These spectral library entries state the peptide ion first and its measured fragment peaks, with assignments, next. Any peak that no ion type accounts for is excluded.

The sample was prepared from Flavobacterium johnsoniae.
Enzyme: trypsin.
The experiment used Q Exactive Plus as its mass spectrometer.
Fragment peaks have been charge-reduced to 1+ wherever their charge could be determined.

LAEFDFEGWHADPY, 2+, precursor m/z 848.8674
#1 120.0809=44.0 imm. F
#2 136.0753=16.4 imm. Y
#3 157.1332=44.6 a2
#4 159.0918=14.9 imm. W
#5 173.0922=6.7 internal AE-CO
#6 185.1284=90.5 b2
#7 201.0865=14.7 internal AE
#8 249.1225=9.7 internal EF-CO
#9 263.1039=5.5 internal FD
#10 277.1169=5.7 internal EF
#11 279.1333=100.0 y2
#12 286.1759=4.7 a3
#13 314.1705=41.7 b3
#14 324.1300=21.8 internal HAD
#15 374.1343=12.5 internal EFD-H2O
#16 381.1665=7.1 internal GWH
#17 392.1458=7.7 internal EFD
#18 452.2070=6.6 internal GWHA
#19 461.2393=5.3 b4
#20 510.2082=5.7 internal EGWH
#21 602.2563=21.3 y5
#22 845.3493=20.7 y7
#23 974.4044=11.4 y8
#24 1121.4736=28.1 y9
#25 1236.4972=15.2 y10
#26 1383.5670=27.7 y11
#27 1418.5887=15.4 b12
Reliability: secure, 99%

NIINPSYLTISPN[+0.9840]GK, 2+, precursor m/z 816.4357
#1 129.1020=24.2 y1-H2O
#2 130.0862=8.6 y1-NH3
#3 136.0753=28.5 imm. Y
#4 147.1124=9.6 y1
#5 200.1393=100.0 a2
#6 204.1338=7.3 y2
#7 228.1342=69.6 b2
#8 319.1598=8.4 y3
#9 341.2192=18.2 b3
#10 398.2027=4.3 y4-H2O
#11 416.2145=32.0 y4
#12 503.2441=19.8 y5
#13 562.2875=5.4 internal PSYLT
#14 616.3334=5.1 y6
#15 717.3782=14.7 y7
#16 830.4636=9.2 y8
#17 993.5165=4.8 y9
#18 1177.6083=52.0 y11
#19 1291.6477=17.2 y12
Reliability: secure, 99%

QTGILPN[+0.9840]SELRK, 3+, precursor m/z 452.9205
#1 101.0714=7.9 a1
#2 129.1024=29.8 y1-H2O
#3 130.0864=9.7 y1-NH3
#4 143.1178=15.6 internal GI-CO
#5 147.1126=18.4 y1
#6 159.0767=3.1 internal TG
#7 171.1131=5.6 internal GI
#8 200.1393=6.8 y3-NH3++
#9 212.1030=3.7 b2-H2O
#10 213.0871=6.8 b2-NH3
#11 269.1233=3.7 b3-H2O
#12 272.1621=3.5 internal TGI
#13 316.6904=5.1 y5++
#14 382.2098=17.7 b4-H2O
#15 416.2988=6.7 y3
#16 495.2906=14.2 b5-H2O
#17 545.3403=3.6 y4
#18 632.3734=17.7 y5
#19 729.3929=4.3 y6-H2O
#20 730.3678=4.1 y6-NH3
#21 747.3951=33.0 y6
#22 826.4385=9.7 y7-H2O
#23 844.4521=100.0 y7
#24 957.5385=8.1 y8
Reliability: secure, 99%